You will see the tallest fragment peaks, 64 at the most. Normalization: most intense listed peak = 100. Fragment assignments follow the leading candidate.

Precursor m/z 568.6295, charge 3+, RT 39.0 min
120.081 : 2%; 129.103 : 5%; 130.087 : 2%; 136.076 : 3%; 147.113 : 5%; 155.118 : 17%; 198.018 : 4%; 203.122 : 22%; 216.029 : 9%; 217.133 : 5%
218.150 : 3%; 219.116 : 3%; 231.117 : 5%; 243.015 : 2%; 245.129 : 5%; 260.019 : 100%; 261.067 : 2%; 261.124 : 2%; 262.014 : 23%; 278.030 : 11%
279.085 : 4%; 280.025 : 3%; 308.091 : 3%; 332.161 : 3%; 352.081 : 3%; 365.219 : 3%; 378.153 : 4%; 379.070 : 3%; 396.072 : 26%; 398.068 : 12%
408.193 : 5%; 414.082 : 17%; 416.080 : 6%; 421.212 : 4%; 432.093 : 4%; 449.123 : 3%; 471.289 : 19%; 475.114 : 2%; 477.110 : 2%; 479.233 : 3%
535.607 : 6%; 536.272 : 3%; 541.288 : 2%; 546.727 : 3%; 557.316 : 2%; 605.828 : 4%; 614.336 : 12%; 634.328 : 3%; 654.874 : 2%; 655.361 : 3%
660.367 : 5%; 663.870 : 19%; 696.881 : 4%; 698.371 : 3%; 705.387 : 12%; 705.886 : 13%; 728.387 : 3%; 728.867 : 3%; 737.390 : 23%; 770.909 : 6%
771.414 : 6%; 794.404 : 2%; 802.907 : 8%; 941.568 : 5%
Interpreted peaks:
- 737.390: y13^2+
- 203.122: a2
- 663.870: y12^2+
- 471.289: y8^2+
- 705.886: y13-64^2+ isotope
- 705.387: y13-64^2+
- 614.336: y11^2+
- 802.907: y14^2+
- 771.414: y14-64^2+ isotope
- 770.909: y14-64^2+
- 535.607: y14^3+
- 147.113: y1
- 129.103: y1-18
- 231.117: b2
- 941.568: y8
- 378.153: b3
- 605.828: y11-17^2+
- 365.219: y3
- 728.387: y13-18^2+
- 218.150: y2
- 728.867: y13-17^2+
- 655.361: y12-17^2+
- 557.316: y10^2+
- 120.081: imm F
- 130.087: y1-17
Peptide: VMM[+15.9949]VNGDHRIGIFAK (prob. 0.99)
Mods: oxidation on M3; Chemical formula: C74H122N22O20S2; Monoisotopic mass: 1702.8647 Da; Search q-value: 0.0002; Source protein: Histone-lysine N-methyltransferase EZH2 (EZH2, Q15910); Position in protein: 699-713; Organism: Homo sapiens; Observed mass: 1702.867 Da

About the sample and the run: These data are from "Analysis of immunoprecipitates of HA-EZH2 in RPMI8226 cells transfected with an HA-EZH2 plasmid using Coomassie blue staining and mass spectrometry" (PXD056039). Sample organism: Homo sapiens. Experimental condition: strain: RPMI8226; material: myeloma cell line immunoprecipitate; genotype: transfected with HA-EZH2 plasmid; treatment: anti-HA immunoprecipitation (bait HA-EZH2); extract: anti-HA immunoprecipitate, SDS-PAGE gel band, trypsin digest. Protease used: trypsin. Fragmentation: HCD; instrument: LTQ Orbitrap.